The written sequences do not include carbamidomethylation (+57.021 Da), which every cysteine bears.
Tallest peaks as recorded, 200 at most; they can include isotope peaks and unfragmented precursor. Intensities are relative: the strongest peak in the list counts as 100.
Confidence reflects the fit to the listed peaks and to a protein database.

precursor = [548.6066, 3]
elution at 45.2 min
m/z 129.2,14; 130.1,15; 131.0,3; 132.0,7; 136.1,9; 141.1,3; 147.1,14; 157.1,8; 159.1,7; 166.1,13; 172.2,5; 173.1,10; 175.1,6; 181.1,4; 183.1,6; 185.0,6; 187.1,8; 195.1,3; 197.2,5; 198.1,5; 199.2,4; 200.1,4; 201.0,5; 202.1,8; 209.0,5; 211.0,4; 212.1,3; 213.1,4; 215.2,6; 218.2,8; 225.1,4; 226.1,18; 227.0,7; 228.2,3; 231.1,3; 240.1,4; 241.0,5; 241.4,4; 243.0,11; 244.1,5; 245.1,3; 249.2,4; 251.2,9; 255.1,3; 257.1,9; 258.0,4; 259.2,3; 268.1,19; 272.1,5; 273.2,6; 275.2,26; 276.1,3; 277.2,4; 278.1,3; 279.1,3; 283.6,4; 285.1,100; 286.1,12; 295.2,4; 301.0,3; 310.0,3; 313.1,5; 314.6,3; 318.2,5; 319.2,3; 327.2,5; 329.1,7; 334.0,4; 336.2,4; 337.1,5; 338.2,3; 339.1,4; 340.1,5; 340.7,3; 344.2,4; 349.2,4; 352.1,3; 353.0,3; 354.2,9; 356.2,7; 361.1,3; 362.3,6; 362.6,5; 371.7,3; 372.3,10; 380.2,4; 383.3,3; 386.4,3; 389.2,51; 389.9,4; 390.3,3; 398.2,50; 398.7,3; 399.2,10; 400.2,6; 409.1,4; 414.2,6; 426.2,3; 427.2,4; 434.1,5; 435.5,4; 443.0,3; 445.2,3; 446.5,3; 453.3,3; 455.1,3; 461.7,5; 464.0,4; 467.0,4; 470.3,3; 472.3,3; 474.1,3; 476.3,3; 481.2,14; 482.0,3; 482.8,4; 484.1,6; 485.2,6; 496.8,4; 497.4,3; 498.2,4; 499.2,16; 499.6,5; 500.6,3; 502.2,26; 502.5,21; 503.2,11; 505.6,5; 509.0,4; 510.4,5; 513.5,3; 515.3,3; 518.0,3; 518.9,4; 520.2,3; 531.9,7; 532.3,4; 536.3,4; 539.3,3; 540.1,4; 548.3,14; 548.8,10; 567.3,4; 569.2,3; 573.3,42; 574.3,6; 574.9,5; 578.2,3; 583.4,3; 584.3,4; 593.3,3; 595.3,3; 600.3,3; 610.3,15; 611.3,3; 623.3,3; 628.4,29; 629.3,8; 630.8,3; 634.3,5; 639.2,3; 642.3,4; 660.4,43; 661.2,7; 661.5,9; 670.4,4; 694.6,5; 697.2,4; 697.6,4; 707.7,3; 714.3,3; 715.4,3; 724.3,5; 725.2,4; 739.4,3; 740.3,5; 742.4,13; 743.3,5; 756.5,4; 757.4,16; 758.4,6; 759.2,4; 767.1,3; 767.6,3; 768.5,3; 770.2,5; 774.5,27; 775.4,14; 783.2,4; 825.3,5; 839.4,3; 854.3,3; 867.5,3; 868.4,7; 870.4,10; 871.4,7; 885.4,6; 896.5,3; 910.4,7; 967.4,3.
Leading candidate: FHITENQNSAINGAK
Reliability: 0.99
Mods: none
Molecular formula: C70H110N22O24
Mass error: -5.1 ppm
Intensity explained: 40%
Bonds covered: 11 of 14
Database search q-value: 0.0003
Organism: Prymnesium parvum
Observed mass: 1642.798 Da
Order taken from the database: F1-H2, E5-N6, S9-A10
Annotation:
130.1 → y1-NH3
147.1 → y1
218.2 → y2
257.1 → a2
275.2 → y3
285.1 → b2
389.2 → y4
398.2 → b3
481.2 → b4-H2O
482.0 → b4-H2O isotope
499.2 → b4
502.2 → y5
573.3 → y6 or y11++
610.3 → b5-H2O
611.3 → b5-H2O isotope
628.4 → b5 or b11++
660.4 → y7
661.2 → y7 isotope
742.4 → b6
743.3 → b6 isotope
757.4 → y8-NH3
758.4 → y8-NH3 isotope
774.5 → y8
775.4 → y8 isotope
870.4 → b7
871.4 → b7 isotope

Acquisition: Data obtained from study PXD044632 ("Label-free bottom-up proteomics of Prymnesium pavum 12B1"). Sample source (organism): Prymnesium parvum. Sample conditions: strain: 12B1; material: lyophilized cell pellet; extract: tryptic peptides (urea/SDS lysate). The peptides come from proteins digested with trypsin. Spectra were recorded on Orbitrap Fusion using HCD fragmentation. Low-resolution MS/MS; allow 0.5 m/z on fragment masses.